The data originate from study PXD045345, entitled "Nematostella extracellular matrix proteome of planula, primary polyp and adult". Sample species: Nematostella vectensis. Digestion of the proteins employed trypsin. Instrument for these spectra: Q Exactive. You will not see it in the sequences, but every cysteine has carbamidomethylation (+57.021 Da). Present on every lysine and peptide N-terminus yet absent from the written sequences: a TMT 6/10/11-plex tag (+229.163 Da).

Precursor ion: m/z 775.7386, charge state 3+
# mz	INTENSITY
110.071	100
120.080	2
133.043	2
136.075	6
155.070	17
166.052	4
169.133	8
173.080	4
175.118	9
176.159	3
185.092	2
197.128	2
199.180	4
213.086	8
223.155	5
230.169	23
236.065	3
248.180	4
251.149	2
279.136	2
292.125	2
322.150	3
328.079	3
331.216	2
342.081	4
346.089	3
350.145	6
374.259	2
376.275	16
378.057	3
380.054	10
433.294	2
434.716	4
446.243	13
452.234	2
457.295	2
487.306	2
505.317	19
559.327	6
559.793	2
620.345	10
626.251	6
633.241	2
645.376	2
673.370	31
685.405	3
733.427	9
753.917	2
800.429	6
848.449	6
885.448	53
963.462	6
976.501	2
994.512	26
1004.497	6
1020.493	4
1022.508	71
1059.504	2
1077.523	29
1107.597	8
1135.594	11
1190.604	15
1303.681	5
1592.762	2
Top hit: TDLNPDHLIGGDDLDEK
Probability correct: 99%
Competing matches: none close
Monoisotopic mass: 2324.1902 Da
Precursor mass error: +1.6 ppm
Matched intensity: 78%
Bonds covered: 14 of 16
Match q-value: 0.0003
Measured neutral mass: 2324.194 Da
Fragment annotation: 110.071 = immonium H | 185.092 = int(PD-CO) | 213.086 = int(PD) | 223.155 = int(HL-CO) | 230.169 = intact tag | 251.149 = int(HL) | 331.216 = b1 | 350.145 = int(PDH) | 376.275 = y1 | 446.243 = b2 | 487.306 = y2-H2O | 505.317 = y2 | 559.327 = b3 | 620.345 = y3 | 645.376 = a4 | 673.370 = b4 | 733.427 = y4 | 848.449 = y5 | 885.448 = b6 | 994.512 = a7 | 1004.497 = b7-H2O | 1020.493 = y7 | 1022.508 = b7 | 1059.504 = y8-H2O | 1077.523 = y8 | 1107.597 = a8 | 1135.594 = b8 | 1190.604 = y9 | 1303.681 = y10 | 1592.762 = b13